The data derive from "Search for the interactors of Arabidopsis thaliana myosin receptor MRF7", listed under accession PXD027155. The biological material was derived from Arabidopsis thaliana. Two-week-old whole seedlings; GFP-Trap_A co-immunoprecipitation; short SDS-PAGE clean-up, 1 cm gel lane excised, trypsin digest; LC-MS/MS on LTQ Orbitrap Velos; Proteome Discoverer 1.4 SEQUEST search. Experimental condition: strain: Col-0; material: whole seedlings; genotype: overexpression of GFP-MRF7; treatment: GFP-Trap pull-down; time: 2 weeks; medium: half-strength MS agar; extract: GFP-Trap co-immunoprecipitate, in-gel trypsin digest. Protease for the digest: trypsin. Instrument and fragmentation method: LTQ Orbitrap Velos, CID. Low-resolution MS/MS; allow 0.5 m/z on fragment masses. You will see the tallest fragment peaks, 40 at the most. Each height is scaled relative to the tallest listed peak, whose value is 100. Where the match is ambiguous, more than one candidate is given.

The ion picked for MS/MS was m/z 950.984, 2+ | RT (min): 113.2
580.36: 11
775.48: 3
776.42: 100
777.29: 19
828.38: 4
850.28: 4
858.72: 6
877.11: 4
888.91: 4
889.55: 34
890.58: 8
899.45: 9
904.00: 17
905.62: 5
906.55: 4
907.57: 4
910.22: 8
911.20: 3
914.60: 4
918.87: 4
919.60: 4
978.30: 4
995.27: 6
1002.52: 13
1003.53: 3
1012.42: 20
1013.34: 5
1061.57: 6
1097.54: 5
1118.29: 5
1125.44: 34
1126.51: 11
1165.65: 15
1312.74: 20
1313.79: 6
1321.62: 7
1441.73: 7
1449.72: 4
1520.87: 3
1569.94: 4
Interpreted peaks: 580.36 = y6+, 776.42 = y8+, 777.29 = y8+ iso1, 889.55 = y9+, 890.58 = y9+ iso1, 899.45 = b7+, 1002.52 = y10+, 1003.53 = y10+ iso1, 1012.42 = b8+, 1013.34 = b8+ iso1, 1097.54 = a9+, 1125.44 = b9+, 1126.51 = b9+ iso1, 1165.65 = y11+, 1312.74 = y12+, 1313.79 = y12+ iso1, 1321.62 = b11+, 1441.73 = y13+, 1449.72 = b13+, 1520.87 = b14+
Putative IDs:
1. LAM[Oxidation]QEFM[Dioxidation]ILPVGAASFK [probable, 90%]
PTMs: oxidation on M3 and dioxidation on M7
Formula: C86H137N19O25S2
Share of listed intensity explained: 77%
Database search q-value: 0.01
Stretches of unproven order: L1-Q4, P10-V11, G12-A13, S15-K17